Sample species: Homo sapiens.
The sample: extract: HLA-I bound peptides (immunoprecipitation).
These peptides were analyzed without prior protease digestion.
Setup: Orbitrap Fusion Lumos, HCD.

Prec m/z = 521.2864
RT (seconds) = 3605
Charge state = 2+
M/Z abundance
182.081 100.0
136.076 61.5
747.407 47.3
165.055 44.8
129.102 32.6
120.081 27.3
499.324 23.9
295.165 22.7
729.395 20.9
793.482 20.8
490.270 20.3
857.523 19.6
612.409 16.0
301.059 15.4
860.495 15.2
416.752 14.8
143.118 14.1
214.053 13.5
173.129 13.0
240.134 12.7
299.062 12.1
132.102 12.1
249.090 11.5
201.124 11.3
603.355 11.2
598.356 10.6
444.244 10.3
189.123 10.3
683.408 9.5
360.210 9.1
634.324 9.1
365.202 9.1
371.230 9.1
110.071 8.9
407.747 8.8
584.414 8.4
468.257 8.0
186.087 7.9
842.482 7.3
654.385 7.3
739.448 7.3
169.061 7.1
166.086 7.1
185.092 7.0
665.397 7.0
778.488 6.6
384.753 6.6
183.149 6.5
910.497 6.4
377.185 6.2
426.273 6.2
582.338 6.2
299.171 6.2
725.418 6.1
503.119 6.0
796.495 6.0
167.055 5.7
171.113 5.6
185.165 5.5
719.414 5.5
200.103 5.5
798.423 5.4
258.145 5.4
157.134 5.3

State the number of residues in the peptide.
Length: 9 residues.

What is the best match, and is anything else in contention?
TM[Oxidation]KILGSLY - confident

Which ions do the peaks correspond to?
y1+ +Y at 182.081 | y2+ +L at 295.165 | y7+ at 793.482 | b2+ +TM[Oxidation] at 249.090 | b3+ +K at 377.185 | b4+ +I at 490.270 | b5+ +L at 603.355 | b7+ +GS at 747.407 | b8+ +L at 860.495 | b2-CH4SO+ at 185.092 | b4-CH4SO+ at 426.273 | b7-CH4SO+ at 683.408 | b7-H2O+ at 729.395 | b7-H2O++ at 365.202 | b8-CH4SO+ at 796.495 | b8-H2O+ at 842.482 | a7+ at 719.414 | int(LG-CO) at 143.118 | int(LG) at 171.113 | int(SL-CO) at 173.129 | int(SL) at 201.124 | int(LGS-H2O) at 240.134 | int(LGS) at 258.145 | int(ILGS) at 371.230 | immonium Y at 136.076